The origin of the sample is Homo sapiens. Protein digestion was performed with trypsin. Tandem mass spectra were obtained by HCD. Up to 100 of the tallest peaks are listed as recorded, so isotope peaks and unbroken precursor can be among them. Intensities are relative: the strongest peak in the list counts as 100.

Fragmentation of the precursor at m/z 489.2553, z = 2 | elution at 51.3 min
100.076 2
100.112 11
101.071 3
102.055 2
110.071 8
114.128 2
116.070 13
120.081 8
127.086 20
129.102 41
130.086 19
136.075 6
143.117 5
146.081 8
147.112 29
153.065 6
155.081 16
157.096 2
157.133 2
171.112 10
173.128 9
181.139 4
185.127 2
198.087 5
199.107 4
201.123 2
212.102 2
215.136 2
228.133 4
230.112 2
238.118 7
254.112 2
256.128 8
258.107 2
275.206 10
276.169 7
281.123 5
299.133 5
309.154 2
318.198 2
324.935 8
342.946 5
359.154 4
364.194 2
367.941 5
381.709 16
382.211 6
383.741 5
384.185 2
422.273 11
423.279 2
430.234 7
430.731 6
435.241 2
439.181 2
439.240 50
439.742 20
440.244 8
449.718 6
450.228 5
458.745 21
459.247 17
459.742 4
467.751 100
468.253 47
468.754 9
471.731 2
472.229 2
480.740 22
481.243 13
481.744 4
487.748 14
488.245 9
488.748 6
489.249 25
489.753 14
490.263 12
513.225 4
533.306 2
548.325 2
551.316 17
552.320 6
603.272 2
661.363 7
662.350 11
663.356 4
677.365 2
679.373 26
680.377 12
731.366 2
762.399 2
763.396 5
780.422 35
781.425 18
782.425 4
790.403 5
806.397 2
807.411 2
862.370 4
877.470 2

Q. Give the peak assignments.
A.
imm(Q): 101.071
imm(E): 102.055
imm(F): 120.081
y1-18: 129.102
y1-17: 130.086
y1: 147.112
int. PT-28: 171.112
b2: 198.087
int. PT: 199.107
int. TQ-18: 212.102
int. TQ: 230.112
int. QE: 258.107
y2: 275.206
int. FK: 276.169
b3-18: 281.123
b3: 299.133
int. TQE: 359.154
y6-18(2+): 381.709
y6-18(2+) iso1: 382.211
y3: 422.273
y3 iso1: 423.279
y7-18(2+): 430.234
y7(2+): 439.240
y7(2+) iso1: 439.742
y7(2+) iso2: 440.244
p-17(2+): 480.740
p-17(2+) iso1: 481.243
p-17(2+) iso2: 481.744
y4-18: 533.306
y4: 551.316
y4 iso1: 552.320
int. PTQEF: 603.272
y5-18: 661.363
y5-17: 662.350
y5-17 iso1: 663.356
y5: 679.373
y5 iso1: 680.377
int. PTQEFK: 731.366
y6-17: 763.396
y6: 780.422
y6 iso1: 781.425
y6 iso2: 782.425
y7: 877.470

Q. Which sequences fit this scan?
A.
1) [Carbamyl]-GPTQEFKK (99%)